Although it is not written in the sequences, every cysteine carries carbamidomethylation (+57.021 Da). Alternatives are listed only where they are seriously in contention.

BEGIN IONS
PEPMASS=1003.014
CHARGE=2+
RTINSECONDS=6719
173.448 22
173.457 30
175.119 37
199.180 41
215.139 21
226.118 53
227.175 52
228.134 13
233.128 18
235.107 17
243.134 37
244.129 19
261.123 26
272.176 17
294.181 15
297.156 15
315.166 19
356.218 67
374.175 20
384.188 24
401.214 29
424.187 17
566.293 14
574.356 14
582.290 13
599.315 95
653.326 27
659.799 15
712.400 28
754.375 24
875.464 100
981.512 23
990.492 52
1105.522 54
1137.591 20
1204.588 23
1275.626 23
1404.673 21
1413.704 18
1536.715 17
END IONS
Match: GSVAYLFEGVNLTSGTNFK isolated at M+1 (90%)
Chemical formula: C91H138N22O29
Intensity explained: 19%
Cleavages seen: 8 of 18
Measured neutral mass: 2004.013 Da (M+1 peak)
Explained peaks:
294.181	y2
566.293	y5
653.326	y6
754.375	y7
1137.591	y11
1413.704	y13
244.129	b3
315.166	b4
226.118	b3-H2O
297.156	b4-H2O

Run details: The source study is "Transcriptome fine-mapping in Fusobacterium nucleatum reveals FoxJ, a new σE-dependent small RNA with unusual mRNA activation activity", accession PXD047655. Organism: Fusobacterium nucleatum subsp. nucleatum ATCC 23726. Conditions of this sample: strain: ATCC 23726; material: cells; genome: NZ_CP028109.1. The enzyme used for digestion was trypsin. The measurements used Orbitrap Fusion as the mass spectrometer and HCD for fragmentation.